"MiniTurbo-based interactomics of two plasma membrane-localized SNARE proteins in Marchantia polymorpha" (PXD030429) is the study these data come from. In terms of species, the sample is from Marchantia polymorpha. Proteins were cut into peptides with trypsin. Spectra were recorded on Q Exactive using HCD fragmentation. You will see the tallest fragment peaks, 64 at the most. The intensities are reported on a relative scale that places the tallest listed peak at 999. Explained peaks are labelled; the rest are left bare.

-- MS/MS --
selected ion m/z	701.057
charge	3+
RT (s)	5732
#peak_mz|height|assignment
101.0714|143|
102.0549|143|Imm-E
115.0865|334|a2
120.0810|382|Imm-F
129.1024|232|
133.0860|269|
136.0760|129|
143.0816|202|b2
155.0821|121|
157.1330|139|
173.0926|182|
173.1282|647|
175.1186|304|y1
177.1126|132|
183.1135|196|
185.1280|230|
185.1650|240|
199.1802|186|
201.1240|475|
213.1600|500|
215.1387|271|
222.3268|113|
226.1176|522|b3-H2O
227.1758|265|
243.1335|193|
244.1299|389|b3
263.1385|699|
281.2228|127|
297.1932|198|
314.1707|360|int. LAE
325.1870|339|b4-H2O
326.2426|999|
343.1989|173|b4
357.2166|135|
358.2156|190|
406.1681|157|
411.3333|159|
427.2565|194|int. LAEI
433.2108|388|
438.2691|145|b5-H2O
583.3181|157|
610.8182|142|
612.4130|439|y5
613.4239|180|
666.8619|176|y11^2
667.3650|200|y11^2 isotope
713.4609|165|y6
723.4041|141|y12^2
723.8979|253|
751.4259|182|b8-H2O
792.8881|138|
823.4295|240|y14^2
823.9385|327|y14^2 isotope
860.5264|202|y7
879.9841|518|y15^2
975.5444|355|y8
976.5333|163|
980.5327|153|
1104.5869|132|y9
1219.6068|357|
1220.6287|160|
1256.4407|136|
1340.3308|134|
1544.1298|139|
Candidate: AATVLAEILDEDFTPIVKR 0.99
Mods: none
Matched intensity: 40%
Measured neutral mass: 2100.149 Da